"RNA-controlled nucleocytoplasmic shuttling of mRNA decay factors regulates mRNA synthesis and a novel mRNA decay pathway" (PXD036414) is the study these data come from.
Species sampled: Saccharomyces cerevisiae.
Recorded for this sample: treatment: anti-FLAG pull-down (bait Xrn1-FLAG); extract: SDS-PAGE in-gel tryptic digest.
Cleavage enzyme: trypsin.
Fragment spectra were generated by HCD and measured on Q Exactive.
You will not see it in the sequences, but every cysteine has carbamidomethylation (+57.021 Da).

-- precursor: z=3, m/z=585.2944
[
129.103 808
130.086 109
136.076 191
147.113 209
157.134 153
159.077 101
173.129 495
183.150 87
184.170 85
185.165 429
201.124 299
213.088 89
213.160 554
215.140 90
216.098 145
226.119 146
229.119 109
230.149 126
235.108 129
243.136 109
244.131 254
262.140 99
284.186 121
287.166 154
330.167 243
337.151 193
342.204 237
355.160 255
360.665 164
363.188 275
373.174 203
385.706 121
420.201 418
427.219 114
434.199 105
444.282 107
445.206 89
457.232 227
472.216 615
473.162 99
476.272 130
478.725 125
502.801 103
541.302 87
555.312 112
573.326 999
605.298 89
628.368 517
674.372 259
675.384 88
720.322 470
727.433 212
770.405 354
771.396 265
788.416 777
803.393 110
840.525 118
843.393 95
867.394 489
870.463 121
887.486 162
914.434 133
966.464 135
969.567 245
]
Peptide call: TKEVM(+15.99)DFVNTPLTDK [very strong, 99%]
Mods: oxidation on M5; Monoisotopic mass: 1752.8604 Da; Share of listed intensity explained: 54%; Bonds covered: 11 of 14; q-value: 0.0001; Measured neutral mass: 1752.861 Da; Residues whose order the peaks leave open: T1-K2, E3-M5
Peak labels:
y_1: 147.113
y_2: 262.140
y_3: 363.188
y_4: 476.272
y_5: 573.326
y_5^2+: 287.166
y_6: 674.372
y_7: 788.416
y_8: 887.486
b_2: 230.149
b_5: 605.298
b_6: 720.322
b_6^2+: 360.665
b_7: 867.394
b_7^2+: 434.199
b_8: 966.464
y_1-H2O: 129.103
y_1-NH3: 130.086
y_2-H2O: 244.131
y_5-H2O: 555.312
y_7-H2O: 770.405
y_7-NH3: 771.396
y_7-H2O^2+: 385.706
y_8-NH3: 870.463
b_5-CH4SO: 541.302
b_7-CH4SO: 803.393
int EV-CO: 201.124
int LT: 215.140
int NT: 216.098
int EV: 229.119
int LTD: 330.167
int PLTD: 427.219